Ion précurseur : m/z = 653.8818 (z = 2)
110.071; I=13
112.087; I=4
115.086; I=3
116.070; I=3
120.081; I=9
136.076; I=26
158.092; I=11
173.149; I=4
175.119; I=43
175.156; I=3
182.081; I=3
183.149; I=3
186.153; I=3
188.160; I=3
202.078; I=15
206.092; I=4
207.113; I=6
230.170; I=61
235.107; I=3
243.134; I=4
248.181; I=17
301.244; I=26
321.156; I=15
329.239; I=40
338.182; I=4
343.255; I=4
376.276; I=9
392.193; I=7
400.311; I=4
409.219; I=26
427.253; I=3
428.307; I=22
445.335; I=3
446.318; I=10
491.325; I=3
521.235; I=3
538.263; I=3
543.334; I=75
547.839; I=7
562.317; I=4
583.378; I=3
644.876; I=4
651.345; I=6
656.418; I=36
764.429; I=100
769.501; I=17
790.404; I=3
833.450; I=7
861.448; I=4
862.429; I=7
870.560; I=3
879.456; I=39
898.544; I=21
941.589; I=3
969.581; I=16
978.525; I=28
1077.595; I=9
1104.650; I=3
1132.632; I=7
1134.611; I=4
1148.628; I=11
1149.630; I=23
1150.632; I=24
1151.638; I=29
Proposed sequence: [TMT6plex]-VVN[Deamidated]LIEAYR
Probability correct: 0.99
Mods: a TMT 6/10/11-plex tag on the N-terminus and deamidation on N3
Chemical formula: C57[13C]4H100N13[15N]O17
Calculated mass: 1305.7495 Da
Error: -0.4 ppm
Intensity explained: 73%
Bond coverage: 8 of 8
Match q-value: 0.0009
Observed mass: 1305.749 Da
What each peak is: 112.087: imm R-NH3, 136.076: imm Y, 158.092: y1-NH3+, 175.119: y1+, 207.113: int. AY-CO, 230.170: tag ion, 235.107: int. AY, 243.134: int. IE, 301.244: a1+, 321.156: y2-NH3+, 329.239: b1+, 338.182: y2+, 392.193: y3-NH3+, 400.311: a2+, 409.219: y3+, 427.253: int. LIEA, 428.307: b2+, 521.235: y4-NH3+, 538.263: y4+, 543.334: b3+, 644.876: p-H2O++, 651.345: y5+, 656.418: b4+, 764.429: y6+, 769.501: b5+, 861.448: y7-H2O+, 862.429: y7-NH3+, 879.456: y7+, 898.544: b6+, 941.589: a7+, 969.581: b7+, 978.525: y8+

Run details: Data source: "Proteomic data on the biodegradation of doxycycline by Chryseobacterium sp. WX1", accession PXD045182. This one is from Chryseobacterium sp. P567. Sample conditions: strain: WX1; material: cells; time: 24 h; medium: doxycycline degradation medium. The digesting enzyme was trypsin. Fragmentation: HCD; instrument: Orbitrap Exploris 480.